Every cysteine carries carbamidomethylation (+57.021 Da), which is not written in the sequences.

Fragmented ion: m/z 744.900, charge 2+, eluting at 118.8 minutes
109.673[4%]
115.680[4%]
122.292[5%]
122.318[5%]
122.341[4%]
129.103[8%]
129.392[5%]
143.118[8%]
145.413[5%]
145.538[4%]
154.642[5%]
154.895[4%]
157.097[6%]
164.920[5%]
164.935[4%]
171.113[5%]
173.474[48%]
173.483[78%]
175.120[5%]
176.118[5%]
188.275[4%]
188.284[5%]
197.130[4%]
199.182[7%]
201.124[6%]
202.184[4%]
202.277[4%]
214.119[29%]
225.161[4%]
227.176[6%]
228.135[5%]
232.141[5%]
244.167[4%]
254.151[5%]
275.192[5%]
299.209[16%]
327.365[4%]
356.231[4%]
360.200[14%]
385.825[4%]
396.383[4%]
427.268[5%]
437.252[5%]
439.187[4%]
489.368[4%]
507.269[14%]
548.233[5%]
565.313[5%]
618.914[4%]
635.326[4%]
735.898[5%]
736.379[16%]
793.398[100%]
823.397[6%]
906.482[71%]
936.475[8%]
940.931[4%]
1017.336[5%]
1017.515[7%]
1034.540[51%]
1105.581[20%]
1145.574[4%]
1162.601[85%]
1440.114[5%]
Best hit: GVGLGAQLGTQFGAGR (99%)
Molecular formula: C64H105N21O20
Matched intensity: 59%
Bonds covered: 13 of 15
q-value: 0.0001
Protein: Uncharacterized protein (DVU_2105, Q72A92)
Organism: Nitratidesulfovibrio vulgaris
Measured neutral mass: 1487.785 Da
Residues the ladder does not order: G1-V2, G13-A14
Explained peaks:
109.673[4%] = ?
115.680[4%] = ?
122.292[5%] = ?
122.318[5%] = ?
122.341[4%] = ?
129.103[8%] = a(2)
129.392[5%] = ?
143.118[8%] = internal-GL-CO
145.413[5%] = ?
145.538[4%] = ?
154.642[5%] = ?
154.895[4%] = ?
157.097[6%] = b(2)
164.920[5%] = ?
164.935[4%] = ?
171.113[5%] = internal-GL
173.474[48%] = ?
173.483[78%] = ?
175.120[5%] = y(1)
176.118[5%] = ?
188.275[4%] = ?
188.284[5%] = ?
197.130[4%] = ?
199.182[7%] = ?
201.124[6%] = ?
202.184[4%] = ?
202.277[4%] = ?
214.119[29%] = b(3)
225.161[4%] = ?
227.176[6%] = ?
228.135[5%] = internal-GLG
232.141[5%] = y(2)
244.167[4%] = ?
254.151[5%] = ?
275.192[5%] = ?
299.209[16%] = ?
327.365[4%] = ?
356.231[4%] = ?
360.200[14%] = y(4)
385.825[4%] = ?
396.383[4%] = ?
427.268[5%] = ?
437.252[5%] = b(6)-H2O
439.187[4%] = ?
489.368[4%] = ?
507.269[14%] = y(5)
548.233[5%] = ?
565.313[5%] = b(7)-H2O
618.914[4%] = ?
635.326[4%] = y(6)
735.898[5%] = p-H2O++
736.379[16%] = y(7)
793.398[100%] = y(8)
823.397[6%] = ?
906.482[71%] = y(9)
936.475[8%] = ?
940.931[4%] = ?
1017.336[5%] = ?
1017.515[7%] = y(10)-NH3
1034.540[51%] = y(10)
1105.581[20%] = y(11)
1145.574[4%] = y(12)-NH3
1162.601[85%] = y(12)
1440.114[5%] = ?

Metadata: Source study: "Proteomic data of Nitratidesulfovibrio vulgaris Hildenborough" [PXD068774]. Taxon: Nitratidesulfovibrio vulgaris str. Hildenborough. Recorded for this sample: strain: Hildenborough DSM 644; material: whole cell pellet; treatment: no sulfamethoxazole; dose: 0 µM; medium: hydrogen, acetate, sulfate; time: day 31, late stationary phase; extract: tryptic digest of crude extract. Protease used: trypsin. Fragmentation was carried out by HCD, with Orbitrap Fusion as the instrument.